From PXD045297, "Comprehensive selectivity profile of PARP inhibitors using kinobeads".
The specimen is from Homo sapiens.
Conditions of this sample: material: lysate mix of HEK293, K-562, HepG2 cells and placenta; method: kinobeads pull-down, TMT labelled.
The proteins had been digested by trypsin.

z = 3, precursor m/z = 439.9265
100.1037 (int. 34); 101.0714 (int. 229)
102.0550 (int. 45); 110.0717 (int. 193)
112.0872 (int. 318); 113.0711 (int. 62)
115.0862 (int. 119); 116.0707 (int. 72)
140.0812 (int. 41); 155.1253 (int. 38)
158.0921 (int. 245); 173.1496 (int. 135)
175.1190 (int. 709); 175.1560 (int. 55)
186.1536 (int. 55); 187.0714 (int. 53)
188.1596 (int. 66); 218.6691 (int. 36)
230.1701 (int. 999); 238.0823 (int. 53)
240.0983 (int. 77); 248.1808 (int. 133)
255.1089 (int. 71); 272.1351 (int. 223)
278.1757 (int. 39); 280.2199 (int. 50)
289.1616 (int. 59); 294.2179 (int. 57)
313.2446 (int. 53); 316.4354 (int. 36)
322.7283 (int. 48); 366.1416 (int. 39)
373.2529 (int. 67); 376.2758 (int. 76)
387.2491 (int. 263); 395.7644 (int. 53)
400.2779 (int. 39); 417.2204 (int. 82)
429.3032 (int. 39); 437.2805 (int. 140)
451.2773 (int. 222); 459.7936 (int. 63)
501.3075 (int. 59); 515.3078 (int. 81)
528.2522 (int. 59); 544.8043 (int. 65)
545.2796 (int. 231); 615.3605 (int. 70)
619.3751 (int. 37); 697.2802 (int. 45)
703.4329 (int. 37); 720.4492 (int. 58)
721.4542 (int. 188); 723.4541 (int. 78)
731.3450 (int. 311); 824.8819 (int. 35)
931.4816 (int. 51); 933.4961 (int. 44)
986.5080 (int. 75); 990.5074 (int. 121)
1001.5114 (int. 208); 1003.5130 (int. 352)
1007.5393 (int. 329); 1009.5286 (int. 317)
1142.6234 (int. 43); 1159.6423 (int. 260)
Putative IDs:
  [TMT6plex]-K[TMT6plex]GEQQNR (secure)
Chemical formula: C49[13C]8H98N16[15N]2O17 | Precursor error: +0.8 ppm | Matched intensity: 48% | Cleavages seen: 6 of 6 | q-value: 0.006 | Taxon: Homo sapiens | Order not fixed by the main ion series: none
Peak assignments: {"101.0714": "Imm-Q", "102.0550": "Imm-E", "112.0872": "Imm-R-17", "158.0921": "y1-17", "175.1190": "y1", "230.1701": "intact tag", "272.1351": "y2-17", "289.1616": "y2", "294.2179": "b1^2", "322.7283": "b2^2", "387.2491": "b3^2", "417.2204": "y3", "451.2773": "b4^2", "515.3078": "b5^2", "528.2522": "y4-17", "545.2796": "y4", "731.3450": "y6"}